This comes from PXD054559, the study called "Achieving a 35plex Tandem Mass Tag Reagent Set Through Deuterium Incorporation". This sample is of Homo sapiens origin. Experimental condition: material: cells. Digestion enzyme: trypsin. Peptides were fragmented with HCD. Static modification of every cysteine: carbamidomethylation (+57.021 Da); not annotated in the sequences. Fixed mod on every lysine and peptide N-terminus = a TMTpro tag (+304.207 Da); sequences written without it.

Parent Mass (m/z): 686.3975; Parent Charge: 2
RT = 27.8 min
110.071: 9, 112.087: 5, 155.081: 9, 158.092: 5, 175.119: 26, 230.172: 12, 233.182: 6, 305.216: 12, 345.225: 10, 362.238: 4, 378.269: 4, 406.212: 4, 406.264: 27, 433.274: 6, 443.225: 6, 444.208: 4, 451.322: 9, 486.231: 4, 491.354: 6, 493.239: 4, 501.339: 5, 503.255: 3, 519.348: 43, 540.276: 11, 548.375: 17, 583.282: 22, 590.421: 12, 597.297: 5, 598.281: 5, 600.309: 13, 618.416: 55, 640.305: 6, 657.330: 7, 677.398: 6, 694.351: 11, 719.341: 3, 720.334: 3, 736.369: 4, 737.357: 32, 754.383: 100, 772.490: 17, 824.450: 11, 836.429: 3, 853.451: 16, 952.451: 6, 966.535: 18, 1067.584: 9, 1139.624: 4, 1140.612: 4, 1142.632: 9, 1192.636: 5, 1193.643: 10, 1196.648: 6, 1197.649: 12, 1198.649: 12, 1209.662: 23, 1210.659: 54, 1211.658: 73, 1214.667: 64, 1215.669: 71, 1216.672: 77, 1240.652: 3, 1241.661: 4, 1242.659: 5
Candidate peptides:
#1 TLVPGPPGSSR: very high
Chemical formula: C54[13C]7H103N15[15N]2O18 | Theoretical neutral mass: 1370.7843 Da | Precursor mass error: -2.8 ppm | Matched intensity: 44% | Bonds covered: 7 of 10 | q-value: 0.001 | Species: Homo sapiens | Observed mass: 1370.780 Da | Order taken from the database: P7-S10
Fragment ions: 175.12 is y1 | 503.26 is y5 | 600.31 is y6 | 657.33 is y7 | 754.38 is y8 | 853.45 is y9 | 966.54 is y10 | 406.26 is b1 | 519.35 is b2 | 618.42 is b3 | 772.49 is b5 | 158.09 is y1-NH3 | 486.23 is y5-NH3 | 583.28 is y6-NH3 | 640.31 is y7-NH3 | 736.37 is y8-H2O | 737.36 is y8-NH3 | 836.43 is y9-NH3 | 501.34 is b2-H2O | 378.27 is a1 | 491.35 is a2 | 590.42 is a3 | 677.40 is precursor-H2O²⁺ | 155.08 is PG internal | 493.24 is PGPPGS internal | 112.09 is immonium R-NH3 | 305.22 is intact tag